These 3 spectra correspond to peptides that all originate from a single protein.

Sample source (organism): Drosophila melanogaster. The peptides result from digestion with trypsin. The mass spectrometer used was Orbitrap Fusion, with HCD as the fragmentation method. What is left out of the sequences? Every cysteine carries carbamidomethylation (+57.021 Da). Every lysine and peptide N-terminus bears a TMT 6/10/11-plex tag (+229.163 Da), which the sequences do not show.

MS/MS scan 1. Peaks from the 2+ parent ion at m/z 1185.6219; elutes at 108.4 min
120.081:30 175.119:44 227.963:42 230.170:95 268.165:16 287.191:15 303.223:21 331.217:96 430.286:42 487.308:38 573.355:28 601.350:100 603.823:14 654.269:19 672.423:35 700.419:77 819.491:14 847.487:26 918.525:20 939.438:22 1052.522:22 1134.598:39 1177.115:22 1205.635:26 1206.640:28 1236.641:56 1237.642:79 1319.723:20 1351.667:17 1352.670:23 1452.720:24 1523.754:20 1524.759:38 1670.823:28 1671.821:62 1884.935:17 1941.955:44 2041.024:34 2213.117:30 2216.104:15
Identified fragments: [(175.119, "y1+"), (654.269, "y5+"), (939.438, "y8+"), (1052.522, "y9+"), (1236.641, "y11+"), (1351.667, "y12+"), (1452.720, "y13+"), (1523.754, "y14+"), (1670.823, "y15+"), (331.217, "b1+"), (430.286, "b2+"), (487.308, "b3+"), (601.350, "b4+"), (700.419, "b5+"), (847.487, "b6+"), (918.525, "b7+"), (1134.598, "b9+"), (1205.635, "b10+"), (303.223, "a1+"), (573.355, "a4+"), (672.423, "a5+"), (819.491, "a6+"), (1177.115, "parent-NH3++"), (120.081, "F immonium"), (230.170, "tag ion"), (1206.640, "b10+ iso1"), (1237.642, "y11+ iso1"), (1352.670, "y12+ iso1")]
Proposed sequence: TVGNVFATDAILATIMCSTR, near certain

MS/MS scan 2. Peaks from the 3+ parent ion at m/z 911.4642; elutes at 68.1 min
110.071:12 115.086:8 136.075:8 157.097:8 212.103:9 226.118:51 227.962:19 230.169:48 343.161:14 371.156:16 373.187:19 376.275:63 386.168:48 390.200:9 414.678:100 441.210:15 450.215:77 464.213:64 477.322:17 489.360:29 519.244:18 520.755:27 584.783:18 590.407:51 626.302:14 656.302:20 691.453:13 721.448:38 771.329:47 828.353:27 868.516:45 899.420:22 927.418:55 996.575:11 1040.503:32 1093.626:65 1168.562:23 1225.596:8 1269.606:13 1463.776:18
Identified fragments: [(376.275, "y1+"), (489.360, "y2+"), (590.407, "y3+"), (721.448, "y4+"), (868.516, "y5+"), (996.575, "y6+"), (1093.626, "y7+"), (1463.776, "y11+"), (390.200, "b1+"), (519.244, "b2+"), (656.302, "b3+"), (771.329, "b4+"), (386.168, "b4++"), (828.353, "b5+"), (414.678, "b5++"), (927.418, "b6+"), (464.213, "b6++"), (1040.503, "b7+"), (520.755, "b7++"), (1168.562, "b8+"), (584.783, "b8++"), (1269.606, "b9+"), (626.302, "b9-H2O++"), (899.420, "a6+"), (157.097, "int(GV)"), (226.118, "int(PQ)"), (343.161, "int(TPSG)"), (371.156, "int(PSGE)"), (373.187, "int(PQF)"), (110.071, "H immonium"), (230.169, "tag ion")]
Proposed sequence: CEHDGVLQTPSGEPQFMTIK, near certain

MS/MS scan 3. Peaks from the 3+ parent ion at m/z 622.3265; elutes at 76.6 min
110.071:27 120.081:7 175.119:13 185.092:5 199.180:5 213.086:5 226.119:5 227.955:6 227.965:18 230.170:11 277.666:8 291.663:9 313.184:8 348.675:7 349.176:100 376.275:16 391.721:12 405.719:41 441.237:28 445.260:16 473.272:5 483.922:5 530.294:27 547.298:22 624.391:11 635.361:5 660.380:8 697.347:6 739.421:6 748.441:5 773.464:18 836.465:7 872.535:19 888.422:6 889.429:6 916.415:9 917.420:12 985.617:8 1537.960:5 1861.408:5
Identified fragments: [(376.275, "y1+"), (624.391, "y3+"), (739.421, "y4+"), (836.465, "y5+"), (473.272, "b2+"), (530.294, "b3+"), (916.415, "b6+"), (888.422, "a6+"), (120.081, "F immonium"), (230.170, "tag ion"), (889.429, "a6+ iso1")]
Proposed sequence: GWGPCELPDTFK, near certain

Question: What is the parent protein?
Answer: Eukaryotic translation initiation factor 3 subunit D-1 (eIF3d1, Q9VCK0).

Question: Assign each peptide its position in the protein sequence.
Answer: GWGPCELPDTFK (25-36), TVGNVFATDAILATIMCSTR (247-266), CEHDGVLQTPSGEPQFMTIK (382-401).

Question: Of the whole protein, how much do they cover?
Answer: A total of 52 of 560 residues (9%).